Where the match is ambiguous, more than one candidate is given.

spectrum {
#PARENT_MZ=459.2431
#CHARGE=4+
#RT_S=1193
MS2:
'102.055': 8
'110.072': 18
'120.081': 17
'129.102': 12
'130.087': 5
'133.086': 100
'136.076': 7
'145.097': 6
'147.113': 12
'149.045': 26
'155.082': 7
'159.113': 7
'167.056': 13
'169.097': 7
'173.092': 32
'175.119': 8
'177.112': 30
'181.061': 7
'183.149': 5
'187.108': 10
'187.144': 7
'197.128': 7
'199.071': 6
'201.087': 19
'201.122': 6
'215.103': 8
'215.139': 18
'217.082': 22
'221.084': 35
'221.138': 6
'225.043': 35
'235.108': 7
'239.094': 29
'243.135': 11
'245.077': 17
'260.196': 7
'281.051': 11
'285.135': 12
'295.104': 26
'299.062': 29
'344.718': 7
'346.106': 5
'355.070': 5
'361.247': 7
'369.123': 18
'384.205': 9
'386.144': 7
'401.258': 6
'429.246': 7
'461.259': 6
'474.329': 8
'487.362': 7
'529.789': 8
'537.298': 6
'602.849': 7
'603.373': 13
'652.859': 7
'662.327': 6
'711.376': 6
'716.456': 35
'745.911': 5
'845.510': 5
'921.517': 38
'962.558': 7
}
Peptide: VDESVVFHPLGQEHIK
How sure: 99%
Formula: C83H128N22O25; Theoretical neutral mass: 1832.9421 Da; Backbone bonds with an ion: 8 of 15; Source protein: Chaperone protein ClpB (clpB, Q9KU18); Position in protein: 757-772; Measured neutral mass: 1832.943 Da; Stretches of unproven order: V1-D2, S4-V5, V6-F7, P9-L10, G11-H14
Identified fragments: y1 at 147.113; y2 at 260.196; y6 at 711.376; y8 at 921.517; y8(2+) at 461.259; y9(2+) at 529.789; y11(2+) at 652.859; y13(2+) at 745.911; b2 at 215.103; y1-H2O at 129.102; y1-NH3 at 130.087; a2 at 187.108; immonium E at 102.055; immonium H at 110.072; immonium F at 120.081
Probably co-isolated: AELEITLK/2 at m/z 458.77, with b2 at 201.087; y3 at 361.247; y4 at 474.329; y5 at 603.373; y6 at 716.456

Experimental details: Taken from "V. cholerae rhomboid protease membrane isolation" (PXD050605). Biological source: Vibrio cholerae O1 biovar El Tor str. N16961. Sample details: strain: N16961; material: membrane fraction; fraction: gel band 10. Digested with trypsin. Mass spectrometer used: Orbitrap Fusion Lumos.